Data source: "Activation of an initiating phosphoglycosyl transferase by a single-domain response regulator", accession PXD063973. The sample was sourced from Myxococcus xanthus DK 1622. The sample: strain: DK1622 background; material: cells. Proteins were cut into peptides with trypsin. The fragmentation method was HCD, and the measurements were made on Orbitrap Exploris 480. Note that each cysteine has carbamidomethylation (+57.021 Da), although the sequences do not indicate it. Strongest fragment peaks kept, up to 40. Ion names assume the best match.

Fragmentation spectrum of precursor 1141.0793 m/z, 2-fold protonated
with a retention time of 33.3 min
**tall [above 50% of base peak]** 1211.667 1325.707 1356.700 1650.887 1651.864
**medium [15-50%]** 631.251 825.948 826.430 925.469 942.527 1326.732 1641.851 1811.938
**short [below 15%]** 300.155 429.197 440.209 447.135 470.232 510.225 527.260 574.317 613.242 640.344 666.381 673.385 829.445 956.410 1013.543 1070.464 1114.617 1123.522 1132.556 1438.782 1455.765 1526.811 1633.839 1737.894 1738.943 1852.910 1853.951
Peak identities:
470.232  b6+
510.225  b7-NH3+
527.260  b7+
574.317  y5+
640.344  b8+
673.385  y6+
925.469  b11+
1132.556  prec-NH3++
1356.700  y13+
1455.765  y14+
1526.811  y15+
1641.851  y16+
1737.894  y17-NH3+
1811.938  y18+
Proposed sequence: NAAAAAGIDAVPGEDLATVLAQDK
P(correct): 90%
Modified residues: none; Molecular formula: C97H161N27O36; Monoisotopic mass: 2280.1598 Da; Bonds covered: 8 of 23; Source protein: Imelysin-like domain-containing protein (MXAN_5025, Q1D2E3); Protein positions: 377-400; Protein's organism: Myxococcus xanthus; Neutral mass: 2280.144 Da; Order not fixed by the main ion series: N1-A6, P12-T18, L20-K24
Likely interfering peptide: ALDENSPDINPTALYTYAAIK, 2+, precursor 1140.57. Ions: b3+ 300.155, b4+ 429.197, y6+ 666.381, y7+ 829.445, y8+ 942.527, y10+ 1114.617, y11+ 1211.667, y12+ 1325.707